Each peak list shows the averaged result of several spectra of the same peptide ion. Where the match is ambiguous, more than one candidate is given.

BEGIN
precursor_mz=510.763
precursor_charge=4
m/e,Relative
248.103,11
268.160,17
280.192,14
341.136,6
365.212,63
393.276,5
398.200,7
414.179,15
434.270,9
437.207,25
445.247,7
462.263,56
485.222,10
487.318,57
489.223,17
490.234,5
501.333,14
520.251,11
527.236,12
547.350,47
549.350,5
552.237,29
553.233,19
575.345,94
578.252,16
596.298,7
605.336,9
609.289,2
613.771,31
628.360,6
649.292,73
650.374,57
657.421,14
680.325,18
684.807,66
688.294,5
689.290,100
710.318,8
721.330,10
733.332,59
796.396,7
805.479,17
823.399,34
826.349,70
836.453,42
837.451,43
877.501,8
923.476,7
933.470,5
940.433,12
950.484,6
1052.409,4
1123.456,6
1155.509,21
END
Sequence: PGLPPLPAAASELHHDFDR
ID confidence: 99%
Other candidates: -
Mods: none
Formula: C92H138N26O27
Calculated mass: 2039.0225 Da
Matched intensity: 63%
Matched peaks: b3 at 268.160, b4 at 365.212, internal PAAAS at 398.200, a5 at 434.270, y3 at 437.207, b5 at 462.263, y13^3 at 489.223, internal PAAASE at 527.236, a6 at 547.350, y4 at 552.237, y4 iso1 at 553.233, b6 at 575.345, y9^2 at 578.252, y10^2 at 613.771, y11^2 at 649.292, y12^2 at 684.807, y5 at 689.290, y13^2 at 733.332, y6 at 826.349, y9 at 1155.509

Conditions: Organism of origin: Zea mays. Fragmentation mode: CID.